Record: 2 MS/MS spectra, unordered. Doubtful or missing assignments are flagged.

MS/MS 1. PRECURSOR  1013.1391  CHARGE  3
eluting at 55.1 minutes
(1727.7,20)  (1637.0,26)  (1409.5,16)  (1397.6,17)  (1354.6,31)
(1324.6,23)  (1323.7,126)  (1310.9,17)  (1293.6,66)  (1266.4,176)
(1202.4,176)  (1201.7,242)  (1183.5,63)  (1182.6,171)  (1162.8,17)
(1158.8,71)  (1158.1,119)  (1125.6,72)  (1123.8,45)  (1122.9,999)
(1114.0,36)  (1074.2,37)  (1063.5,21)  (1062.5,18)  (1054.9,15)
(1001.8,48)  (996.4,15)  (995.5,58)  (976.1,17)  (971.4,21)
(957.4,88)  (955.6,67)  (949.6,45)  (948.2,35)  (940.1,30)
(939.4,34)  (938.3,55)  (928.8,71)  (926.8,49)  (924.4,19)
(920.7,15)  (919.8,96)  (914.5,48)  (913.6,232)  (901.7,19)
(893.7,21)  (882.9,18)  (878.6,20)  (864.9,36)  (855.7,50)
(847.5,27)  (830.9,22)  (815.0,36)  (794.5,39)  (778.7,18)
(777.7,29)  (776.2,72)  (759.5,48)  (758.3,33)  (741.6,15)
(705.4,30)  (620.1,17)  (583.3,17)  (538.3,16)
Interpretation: none found

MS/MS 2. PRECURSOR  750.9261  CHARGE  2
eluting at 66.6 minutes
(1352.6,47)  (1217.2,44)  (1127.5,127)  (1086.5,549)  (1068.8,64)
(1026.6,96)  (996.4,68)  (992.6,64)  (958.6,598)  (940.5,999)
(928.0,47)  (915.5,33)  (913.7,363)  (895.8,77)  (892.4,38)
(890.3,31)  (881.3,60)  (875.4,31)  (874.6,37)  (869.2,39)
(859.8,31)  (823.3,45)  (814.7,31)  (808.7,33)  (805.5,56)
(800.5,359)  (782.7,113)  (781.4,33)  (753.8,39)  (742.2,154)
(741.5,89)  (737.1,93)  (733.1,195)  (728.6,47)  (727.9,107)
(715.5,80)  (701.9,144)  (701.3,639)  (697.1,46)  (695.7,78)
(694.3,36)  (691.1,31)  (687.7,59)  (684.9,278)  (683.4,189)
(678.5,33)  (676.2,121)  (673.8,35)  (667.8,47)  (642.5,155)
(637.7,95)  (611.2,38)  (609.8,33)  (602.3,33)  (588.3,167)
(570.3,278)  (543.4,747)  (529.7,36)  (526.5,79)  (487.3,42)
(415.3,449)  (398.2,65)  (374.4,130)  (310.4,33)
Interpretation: M(+15.99)LITILGTVKPNAN, 99%
Theoretical neutral mass: 1499.8382 Da
Share of listed intensity explained: 72%
Cleavages seen: 8 of 13
Fragment matches: {"b3": 374.4, "y4-NH3": 398.2, "y4": 415.3, "y5-NH3": 526.5, "y5": 543.4, "b5-H2O": 570.3, "b5": 588.3, "y6": 642.5, "b6-H2O": 683.4, "b13 2+": 684.9, "b6": 701.3, "parent-H2O 2+": 742.2, "y8": 800.5, "y9": 913.7, "b9-H2O": 940.5, "b9": 958.6, "y10": 1026.6, "b10-H2O": 1068.8, "b10": 1086.5, "y11": 1127.5}

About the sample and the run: The biological material was derived from Homo sapiens. The proteins underwent trypsin digestion. The mass spectrometer used was LTQ Orbitrap, with CID as the fragmentation method. Fragment masses are of low resolution, good to about 0.5 m/z.